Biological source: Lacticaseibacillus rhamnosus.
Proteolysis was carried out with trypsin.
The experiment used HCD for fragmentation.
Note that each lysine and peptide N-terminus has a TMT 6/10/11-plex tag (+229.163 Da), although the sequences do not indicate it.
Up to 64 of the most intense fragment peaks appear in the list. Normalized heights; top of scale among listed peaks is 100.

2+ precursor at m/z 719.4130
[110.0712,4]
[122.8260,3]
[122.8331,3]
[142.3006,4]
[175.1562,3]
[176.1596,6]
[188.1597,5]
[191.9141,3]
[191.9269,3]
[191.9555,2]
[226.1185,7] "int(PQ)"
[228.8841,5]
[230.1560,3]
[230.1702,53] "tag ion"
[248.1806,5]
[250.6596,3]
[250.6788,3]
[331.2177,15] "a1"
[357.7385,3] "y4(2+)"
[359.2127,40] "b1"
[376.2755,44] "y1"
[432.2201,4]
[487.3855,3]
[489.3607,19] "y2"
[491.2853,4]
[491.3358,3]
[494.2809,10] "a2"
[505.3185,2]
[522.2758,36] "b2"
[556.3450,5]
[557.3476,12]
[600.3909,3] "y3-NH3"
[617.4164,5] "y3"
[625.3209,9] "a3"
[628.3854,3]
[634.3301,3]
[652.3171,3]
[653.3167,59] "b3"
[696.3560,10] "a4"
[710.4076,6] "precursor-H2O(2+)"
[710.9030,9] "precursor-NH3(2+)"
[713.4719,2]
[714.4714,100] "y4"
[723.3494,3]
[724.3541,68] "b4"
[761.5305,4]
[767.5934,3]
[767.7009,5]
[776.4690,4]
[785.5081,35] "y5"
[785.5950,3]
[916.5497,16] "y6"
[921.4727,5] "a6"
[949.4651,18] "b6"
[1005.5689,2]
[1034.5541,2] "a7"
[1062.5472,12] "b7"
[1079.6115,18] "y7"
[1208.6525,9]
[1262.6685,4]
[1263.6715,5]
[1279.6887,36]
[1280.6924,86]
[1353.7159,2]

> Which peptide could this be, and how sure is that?
EYMAPQIK
Match probability: 99%
Could also be: nothing close

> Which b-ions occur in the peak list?
b1, b2, b3, b4, b6 and b7.